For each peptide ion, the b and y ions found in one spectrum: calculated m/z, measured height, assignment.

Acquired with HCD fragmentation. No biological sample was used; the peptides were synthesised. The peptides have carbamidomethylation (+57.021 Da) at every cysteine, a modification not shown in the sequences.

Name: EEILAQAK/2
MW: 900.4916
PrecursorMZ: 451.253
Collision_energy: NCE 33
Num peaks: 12
147.11 11 y1
218.15 32 y2
259.09 25 b2
265.67 2 y5^2
322.21 1 y6^2
346.21 17 y3
372.18 2 b3
417.25 100 y4
530.33 82 y5
643.41 31 y6
684.36 1 b6
772.46 3 y7

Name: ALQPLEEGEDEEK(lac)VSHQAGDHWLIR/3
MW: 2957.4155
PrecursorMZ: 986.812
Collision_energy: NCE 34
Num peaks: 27
175.12 50 y1
185.13 46 b2
288.20 21 y2
313.19 26 b3
401.29 13 y3
587.37 23 y4
660.33 8 y11^2
724.43 100 y5
809.93 12 y13^2
874.45 5 y14^2
896.47 28 y7
938.97 19 y15^2
967.51 40 y8
996.46 28 b17^2
996.48 28 y16^2
1061.00 9 y17^2
1089.51 37 y18^2
1095.57 39 y9
1154.04 26 y19^2
1218.56 28 y20^2
1232.63 100 y10
1275.10 13 y21^2
1319.66 70 y11
1323.63 74 y22^2
1418.73 20 y12
1618.84 8 y13
1747.89 6 y14

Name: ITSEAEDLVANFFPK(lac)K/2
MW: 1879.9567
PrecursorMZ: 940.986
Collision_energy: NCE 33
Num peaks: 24
147.11 3 y1
215.14 8 b2
302.17 1 b3
347.23 11 y2
431.21 2 b4
444.28 100 y3
502.25 2 b5
591.35 20 y4
631.29 1 b6
738.42 6 y5
746.32 6 b7
852.46 9 y6
859.40 2 b8
923.50 24 y7
958.47 1 b9
1022.57 14 y8
1135.65 6 y9
1250.68 10 y10
1290.62 1 b12
1379.72 7 y11
1450.76 7 y12
1579.80 1 y13
1666.83 4 y14
1767.88 1 y15

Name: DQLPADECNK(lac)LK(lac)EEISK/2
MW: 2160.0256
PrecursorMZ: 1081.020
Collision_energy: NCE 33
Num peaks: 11
147.11 10 y1
234.14 30 y2
244.09 100 b2
347.23 11 y3
357.18 15 b3
476.27 15 y4
605.31 16 y5
805.43 23 y6
918.51 18 y7
1118.63 10 y8
1232.67 7 y9

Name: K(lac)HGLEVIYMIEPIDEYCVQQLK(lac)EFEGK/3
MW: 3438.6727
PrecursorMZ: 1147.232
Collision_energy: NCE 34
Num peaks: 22
147.11 13 y1
204.13 42 y2
333.18 27 y3
338.18 29 b2
395.20 15 b3
480.25 34 y4
506.78 15 b8^2
508.29 13 b4
609.29 39 y5
637.33 26 b5
736.40 64 b6
809.40 32 y6
849.48 100 b7
922.49 24 y7
1012.55 70 b8
1050.55 25 y8
1143.59 68 b9
1178.61 24 y9
1256.67 30 b10
1277.67 23 y10
1385.71 49 b11
1416.20 16 b22^2

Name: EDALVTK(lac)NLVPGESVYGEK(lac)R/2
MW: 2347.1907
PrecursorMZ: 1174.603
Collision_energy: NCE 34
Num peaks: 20
175.12 22 y1
245.08 4 b2
316.11 14 b3
375.24 8 y2
429.20 7 b4
528.27 5 b5
561.30 4 y4
629.31 1 b6
724.36 5 y5
823.43 2 y6
910.46 7 y7
943.47 2 b8
1056.56 4 b9
1096.53 4 y9
1193.58 100 y10
1292.65 18 y11
1405.73 5 y12
1519.78 10 y13
1820.94 5 y15
1920.01 2 y16

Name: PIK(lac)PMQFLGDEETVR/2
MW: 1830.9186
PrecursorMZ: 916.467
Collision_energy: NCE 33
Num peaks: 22
175.12 7 y1
211.14 8 b2
274.19 1 y2
375.24 3 y3
411.26 37 b3
504.28 3 y4
508.31 1 b4
633.32 11 y5
639.35 1 b5
711.34 5 y12^2
748.35 2 y6
767.41 1 b6
805.37 15 y7
811.40 10 y13^2
914.48 1 b7
918.45 11 y8
1065.52 16 y9
1193.58 9 y10
1324.62 8 y11
1421.67 100 y12
1621.79 6 y13
1734.87 1 y14